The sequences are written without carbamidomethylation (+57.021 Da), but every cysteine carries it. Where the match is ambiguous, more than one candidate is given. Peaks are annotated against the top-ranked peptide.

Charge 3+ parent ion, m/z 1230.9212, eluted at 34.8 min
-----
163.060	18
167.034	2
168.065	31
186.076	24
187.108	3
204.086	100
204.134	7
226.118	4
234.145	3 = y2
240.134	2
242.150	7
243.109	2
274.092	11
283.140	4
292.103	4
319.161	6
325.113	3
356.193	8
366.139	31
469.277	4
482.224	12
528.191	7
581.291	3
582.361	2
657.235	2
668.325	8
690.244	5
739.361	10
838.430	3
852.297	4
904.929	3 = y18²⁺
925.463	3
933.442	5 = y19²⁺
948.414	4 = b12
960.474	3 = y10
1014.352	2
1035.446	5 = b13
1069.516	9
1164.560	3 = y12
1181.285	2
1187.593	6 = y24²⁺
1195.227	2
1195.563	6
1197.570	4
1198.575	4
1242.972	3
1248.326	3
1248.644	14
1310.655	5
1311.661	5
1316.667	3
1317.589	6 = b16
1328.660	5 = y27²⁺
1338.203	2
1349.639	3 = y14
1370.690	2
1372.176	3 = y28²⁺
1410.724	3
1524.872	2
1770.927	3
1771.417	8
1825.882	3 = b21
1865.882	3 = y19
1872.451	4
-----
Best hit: ASGAGGAGGQAYSPGQPQGLLGPQAYGQGFGGGQAQDLSK
P(correct): 60%
Observed mass: 3689.742 Da

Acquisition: Protease used: trypsin. The spectra were recorded with HCD fragmentation.